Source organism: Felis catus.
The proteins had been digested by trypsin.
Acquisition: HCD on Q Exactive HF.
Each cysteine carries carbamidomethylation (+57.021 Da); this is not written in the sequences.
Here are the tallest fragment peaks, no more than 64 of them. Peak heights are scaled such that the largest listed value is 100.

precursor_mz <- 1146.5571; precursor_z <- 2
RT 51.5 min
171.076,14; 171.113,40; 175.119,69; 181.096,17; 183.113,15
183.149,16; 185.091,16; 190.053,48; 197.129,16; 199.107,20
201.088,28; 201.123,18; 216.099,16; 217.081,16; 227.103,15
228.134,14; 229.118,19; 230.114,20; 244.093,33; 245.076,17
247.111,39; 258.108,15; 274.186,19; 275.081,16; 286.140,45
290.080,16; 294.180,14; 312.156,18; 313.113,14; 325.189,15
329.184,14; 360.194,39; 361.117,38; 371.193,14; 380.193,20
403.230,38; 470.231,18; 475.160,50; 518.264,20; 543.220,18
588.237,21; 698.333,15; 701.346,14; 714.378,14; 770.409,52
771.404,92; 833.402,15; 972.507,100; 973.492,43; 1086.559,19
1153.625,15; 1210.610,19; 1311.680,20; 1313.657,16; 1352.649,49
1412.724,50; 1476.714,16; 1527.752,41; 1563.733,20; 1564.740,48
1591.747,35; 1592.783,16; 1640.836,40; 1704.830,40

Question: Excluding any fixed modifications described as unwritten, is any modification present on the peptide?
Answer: Yes, list oxidation on M14.

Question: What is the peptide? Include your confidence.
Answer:
1. GGCEAILDTGTSLM(+15.99)VGPVDEVR [99%]

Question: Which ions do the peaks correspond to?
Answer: 175.119: y1, 274.186: y2, 403.230: y3, 518.264: y4, 714.378: y6, 771.404: y7, 1476.714: y14, 1591.747: y15, 1704.830: y16, 275.081: b3, 475.160: b5, 588.237: b6, 1153.625: y11-CH4SO, 312.156: internal PVD, 360.194: internal LM(+15.99)V, 361.117: internal CEA

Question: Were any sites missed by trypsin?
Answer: No missed cleavages.

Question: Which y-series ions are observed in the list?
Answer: y1, y2, y3, y4, y6, y7, y14, y15 and y16.

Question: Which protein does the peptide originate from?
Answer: Cathepsin D (A0ABI7W2Q0), residues 284 to 305; it is shared, with other genes numbering 3.